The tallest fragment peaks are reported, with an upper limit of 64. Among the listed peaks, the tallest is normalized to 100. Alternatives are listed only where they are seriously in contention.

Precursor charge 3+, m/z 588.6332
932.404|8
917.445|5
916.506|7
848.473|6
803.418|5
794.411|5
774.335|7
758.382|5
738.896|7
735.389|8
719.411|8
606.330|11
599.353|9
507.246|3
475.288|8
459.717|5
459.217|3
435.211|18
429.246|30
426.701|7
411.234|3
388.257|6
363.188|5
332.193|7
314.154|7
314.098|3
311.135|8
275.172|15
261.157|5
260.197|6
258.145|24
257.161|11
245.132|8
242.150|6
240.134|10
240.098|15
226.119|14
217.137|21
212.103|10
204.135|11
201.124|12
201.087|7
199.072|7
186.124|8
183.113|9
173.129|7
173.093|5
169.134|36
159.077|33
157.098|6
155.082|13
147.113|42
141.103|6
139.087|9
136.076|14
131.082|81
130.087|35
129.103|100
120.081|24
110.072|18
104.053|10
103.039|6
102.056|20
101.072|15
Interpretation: SAESQGRSEILMSLQK (confidence 90%)
Chemical formula: C72H126N22O27S
Monoisotopic mass: 1762.8883 Da
Bond coverage: 9 of 15
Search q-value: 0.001
Protein match: HEAT repeat-containing protein 5B (Heatr5b, Q8C547)
Organism: Mus musculus
Precursor neutral mass: 1762.878 Da
Order not shown by the fragments: S1-A2, S4-E9
Annotated peaks: 101.072 (Imm-Q), 102.056 (Imm-E), 104.053 (Imm-M), 129.103 (y1-18), 130.087 (y1-17), 131.082 (a2), 147.113 (y1), 159.077 (b2), 257.161 (y2-18), 258.145 (y2-17), 275.172 (y2), 388.257 (y3), 475.288 (y4), 606.330 (y5), 719.411 (y6), 738.896 (y13(2+)), 794.411 (y14-18(2+)), 803.418 (y14(2+)), 932.404 (b9)

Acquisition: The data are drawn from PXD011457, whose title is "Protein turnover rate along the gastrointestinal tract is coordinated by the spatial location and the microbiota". Sample species: Mus musculus. Experimental condition: fraction: SAX fraction pH 11. Cleaved with trypsin. Fragmentation: HCD.